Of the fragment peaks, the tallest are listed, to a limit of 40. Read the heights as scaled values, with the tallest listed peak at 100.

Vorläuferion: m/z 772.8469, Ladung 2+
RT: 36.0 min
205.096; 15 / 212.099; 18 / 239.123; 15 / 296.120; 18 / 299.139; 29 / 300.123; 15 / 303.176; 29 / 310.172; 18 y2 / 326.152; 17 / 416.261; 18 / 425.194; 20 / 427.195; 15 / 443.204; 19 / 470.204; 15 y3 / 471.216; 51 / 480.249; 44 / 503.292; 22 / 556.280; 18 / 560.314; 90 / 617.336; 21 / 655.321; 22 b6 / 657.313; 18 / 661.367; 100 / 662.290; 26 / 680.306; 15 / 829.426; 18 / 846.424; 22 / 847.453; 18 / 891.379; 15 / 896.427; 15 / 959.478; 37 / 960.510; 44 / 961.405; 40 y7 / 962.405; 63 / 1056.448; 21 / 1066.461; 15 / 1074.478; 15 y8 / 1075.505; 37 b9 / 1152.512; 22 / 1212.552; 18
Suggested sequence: TMTHLAYQEC[+57.0215]YK
Confidence: fairly high
Could also be: none
Mods: carbamidomethylation on C10; Calculated mass: 1543.6799 Da; Mass error: -0.4 ppm; Measured neutral mass: 1543.679 Da; Order not shown by the fragments: T1-H4, Y7-E9, Y11-K12

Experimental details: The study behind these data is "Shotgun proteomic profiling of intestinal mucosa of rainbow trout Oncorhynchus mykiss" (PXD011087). Taxon: Oncorhynchus mykiss. Conditions of this sample: material: posterior intestinal mucosa; treatment: mock exposure (sterile tryptic soya broth); time: 3 days post exposure; extract: FASP tryptic digest. Proteolysis: trypsin. Acquired on TripleTOF 5600.